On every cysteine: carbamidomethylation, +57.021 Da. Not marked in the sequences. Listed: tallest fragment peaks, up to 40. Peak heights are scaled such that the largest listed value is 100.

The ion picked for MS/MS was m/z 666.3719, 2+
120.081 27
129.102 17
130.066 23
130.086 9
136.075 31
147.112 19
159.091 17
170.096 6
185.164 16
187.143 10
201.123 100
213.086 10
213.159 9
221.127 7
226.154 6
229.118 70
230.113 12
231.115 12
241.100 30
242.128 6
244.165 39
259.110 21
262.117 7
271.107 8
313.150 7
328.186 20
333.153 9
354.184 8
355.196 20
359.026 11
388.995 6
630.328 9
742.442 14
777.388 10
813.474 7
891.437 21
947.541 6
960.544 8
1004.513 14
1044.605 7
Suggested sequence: WTPDVNVLLFK (fairly confident)
Modified residues: none
Intensity explained: 15%
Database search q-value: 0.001
Stretches of unproven order: W1-T2, D4-F10
What each peak is: 147.11 is y1, 947.54 is y8, 1044.61 is y9, 129.10 is y1-H2O, 130.09 is y1-NH3, 120.08 is imm F, 159.09 is imm W

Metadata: Taxonomy: Saccharomycopsis capsularis. Sample conditions: strain: CBS5638; material: cells; time: 3 days (vegetative growth); medium: YPD agar. Proteolysis was carried out with trypsin. Tandem mass spectra were obtained on Q Exactive. Charge deconvolution was applied to those fragments whose charge was readable.